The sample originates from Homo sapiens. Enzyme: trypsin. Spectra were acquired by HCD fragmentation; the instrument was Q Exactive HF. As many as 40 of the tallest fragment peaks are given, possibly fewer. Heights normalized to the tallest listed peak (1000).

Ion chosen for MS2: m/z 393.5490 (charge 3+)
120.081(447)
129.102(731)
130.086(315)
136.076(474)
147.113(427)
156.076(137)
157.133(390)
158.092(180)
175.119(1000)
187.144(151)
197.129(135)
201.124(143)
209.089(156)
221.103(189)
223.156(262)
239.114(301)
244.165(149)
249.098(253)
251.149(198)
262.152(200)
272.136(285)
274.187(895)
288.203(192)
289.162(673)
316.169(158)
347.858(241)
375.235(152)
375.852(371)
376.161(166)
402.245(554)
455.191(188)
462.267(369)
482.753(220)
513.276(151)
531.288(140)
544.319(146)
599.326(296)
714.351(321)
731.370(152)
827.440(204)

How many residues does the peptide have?
10 amino acid residues.

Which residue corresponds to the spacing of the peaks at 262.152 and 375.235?
The spacing comes out at 113.083. That corresponds to leucine or isoleucine (L/I), residue mass 113.084.

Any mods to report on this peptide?
No.

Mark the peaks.
y1-17 at 158.092; y1 at 175.119; a2 at 187.144; b2-18 at 197.129; y2 at 262.152; y3 at 375.235; y4 at 462.267; y8^2 at 482.753; y5 at 599.326; y6 at 714.351; y7 at 827.440

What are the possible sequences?
LTHIDHSLSR
Confidence in the match: high, 99%

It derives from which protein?
Methionine--tRNA ligase, cytoplasmic (MARS1, P56192), residues 121 to 130.

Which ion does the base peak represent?
Ion y1 is the peak at m/z 175.119: the last residue (R), charge 1+.